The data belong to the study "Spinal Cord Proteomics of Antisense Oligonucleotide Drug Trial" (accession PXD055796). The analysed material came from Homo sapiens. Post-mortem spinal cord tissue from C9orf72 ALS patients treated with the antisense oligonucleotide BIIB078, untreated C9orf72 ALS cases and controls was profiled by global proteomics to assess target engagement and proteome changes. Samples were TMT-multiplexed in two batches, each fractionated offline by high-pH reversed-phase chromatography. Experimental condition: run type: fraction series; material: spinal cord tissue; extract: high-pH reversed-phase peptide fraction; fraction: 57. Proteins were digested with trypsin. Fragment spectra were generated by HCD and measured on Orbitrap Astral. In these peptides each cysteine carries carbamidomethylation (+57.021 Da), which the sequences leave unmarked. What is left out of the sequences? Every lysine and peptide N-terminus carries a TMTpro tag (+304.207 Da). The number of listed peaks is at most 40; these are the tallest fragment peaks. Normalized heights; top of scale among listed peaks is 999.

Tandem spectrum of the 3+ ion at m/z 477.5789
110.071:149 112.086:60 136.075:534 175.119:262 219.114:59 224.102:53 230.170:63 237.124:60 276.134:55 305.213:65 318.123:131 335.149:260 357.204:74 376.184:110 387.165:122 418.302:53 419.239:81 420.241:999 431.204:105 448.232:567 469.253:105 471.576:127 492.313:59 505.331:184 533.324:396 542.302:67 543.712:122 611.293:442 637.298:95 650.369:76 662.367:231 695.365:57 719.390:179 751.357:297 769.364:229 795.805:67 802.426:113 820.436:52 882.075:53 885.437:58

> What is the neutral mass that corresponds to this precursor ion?
In daltons, 1429.715, from (m/z − 1.00728) × 3.

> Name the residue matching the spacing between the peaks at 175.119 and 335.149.
Here the gap is 160.030, a match for cysteine (C) with carbamidomethylation with its residue mass of 160.031.

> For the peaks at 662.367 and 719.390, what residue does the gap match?
Peak-to-peak difference 57.023; matches glycine (G), residue mass 57.021.

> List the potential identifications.
DLEGTYLCR
Match confidence: high

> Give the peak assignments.
420.241 (b1) | 448.232 (y3) | 136.075 (imm Y) | 611.293 (y4) | 533.324 (b2) | 751.357 (y6-H2O) | 175.119 (y1) | 335.149 (y2) | 662.367 (b3) | 769.364 (y6) | 505.331 (a2) | 719.390 (b4) | 318.123 (y2-NH3) | 471.576 (precursor-H2O^3) | 802.426 (b5-H2O) | 376.184 (y6-H2O^2) | 431.204 (y3-NH3) | 305.213 (cleaved tag) | 112.086 (imm R-NH3) | 820.436 (b5)

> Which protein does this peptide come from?
Intercellular adhesion molecule 1 (ICAM1, P05362), residues 450 to 458.

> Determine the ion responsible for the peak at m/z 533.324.
That peak, m/z 533.324, is b2: the first 2 residues (DL), charge 1+.

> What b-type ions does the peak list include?
b1, b2, b3, b4 and b5.